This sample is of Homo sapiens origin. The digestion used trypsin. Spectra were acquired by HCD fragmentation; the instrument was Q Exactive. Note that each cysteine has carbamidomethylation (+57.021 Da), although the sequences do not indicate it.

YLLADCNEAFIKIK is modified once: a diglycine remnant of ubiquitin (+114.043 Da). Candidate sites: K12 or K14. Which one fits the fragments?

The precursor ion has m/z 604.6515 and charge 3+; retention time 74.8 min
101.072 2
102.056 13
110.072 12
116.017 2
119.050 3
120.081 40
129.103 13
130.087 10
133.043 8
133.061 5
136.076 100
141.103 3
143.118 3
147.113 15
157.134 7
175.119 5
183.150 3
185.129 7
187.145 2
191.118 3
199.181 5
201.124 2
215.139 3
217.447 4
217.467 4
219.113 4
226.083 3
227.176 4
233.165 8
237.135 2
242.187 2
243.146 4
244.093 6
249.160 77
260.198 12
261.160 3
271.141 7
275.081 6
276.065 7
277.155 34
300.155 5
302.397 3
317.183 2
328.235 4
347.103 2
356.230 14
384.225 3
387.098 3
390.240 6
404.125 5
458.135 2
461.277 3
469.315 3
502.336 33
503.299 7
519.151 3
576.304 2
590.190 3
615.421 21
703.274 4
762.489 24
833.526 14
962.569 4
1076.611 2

For y(1) at 147.113 and y(2) at 260.198, K12 gives a match and placement on K14 gives none. So it is K12: YLLADCNEAFIK[+114.0429]IK.

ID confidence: 99%
Assignments: immonium E (102.056), immonium F (120.081), y(1)-H2O (129.103), y(1)-NH3 (130.087), immonium C(cam) (133.043), immonium Y (136.076), y(1) (147.113), internal LA-CO (157.134), internal LA (185.129), internal AF-CO (191.118), internal LL-CO (199.181), internal AF (219.113), internal NE-H2O (226.083), internal LL (227.176), internal FI-CO (233.165), y(2)-H2O (242.187), internal NE (244.093), a(2) (249.160), y(2) (260.198), internal FI (261.160), internal CN (275.081), internal DC (276.065), b(2) (277.155), internal LAD (300.155), internal IK[+114.0429]-CO (328.235), internal ADC (347.103), internal IK[+114.0429] (356.230), b(3) (390.240), internal CNE (404.125), b(4) (461.277), internal IK[+114.0429]I (469.315), y(3) (502.336), internal FIK[+114.0429] (503.299), internal DCNE (519.151), b(5) (576.304), y(4) (615.421), y(5) (762.489), y(6) (833.526), y(7) (962.569), y(8) (1076.611)